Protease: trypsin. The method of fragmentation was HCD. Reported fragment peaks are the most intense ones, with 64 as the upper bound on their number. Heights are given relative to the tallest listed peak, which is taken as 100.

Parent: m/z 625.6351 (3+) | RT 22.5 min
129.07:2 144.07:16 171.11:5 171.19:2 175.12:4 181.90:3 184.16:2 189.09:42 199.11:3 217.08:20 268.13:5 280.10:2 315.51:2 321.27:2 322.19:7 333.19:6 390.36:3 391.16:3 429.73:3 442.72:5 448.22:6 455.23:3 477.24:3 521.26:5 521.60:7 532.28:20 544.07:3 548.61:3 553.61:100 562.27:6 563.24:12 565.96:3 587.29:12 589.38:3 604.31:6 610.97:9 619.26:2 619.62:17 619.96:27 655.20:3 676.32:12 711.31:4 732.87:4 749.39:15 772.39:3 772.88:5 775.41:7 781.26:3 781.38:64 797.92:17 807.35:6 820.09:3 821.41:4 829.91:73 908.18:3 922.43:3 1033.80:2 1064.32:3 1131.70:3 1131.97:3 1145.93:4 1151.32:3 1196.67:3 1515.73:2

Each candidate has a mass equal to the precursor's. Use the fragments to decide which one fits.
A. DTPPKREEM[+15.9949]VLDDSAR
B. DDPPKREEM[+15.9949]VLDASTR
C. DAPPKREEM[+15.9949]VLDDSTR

Candidate A.

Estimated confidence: confident, 99%
Assigned peaks: {"175.12": "y1", "333.19": "y3", "448.22": "y4", "563.24": "y5", "676.32": "y6", "775.41": "y7", "922.43": "y8", "732.87": "y12++", "781.38": "y13++", "521.26": "y13+++", "829.91": "y14++", "553.61": "y14+++", "587.29": "y15+++", "217.08": "b2", "477.24": "b8++", "749.39": "y13-CH4SO++", "772.39": "y13-H2O++", "772.88": "y13-NH3++", "797.92": "y14-CH4SO++", "821.41": "y14-NH3++", "189.09": "a2", "619.62": "precursor-H2O+++", "619.96": "precursor-NH3+++", "171.11": "int. TP-CO", "199.11": "int. TP", "521.60": "y13+++ isotope"}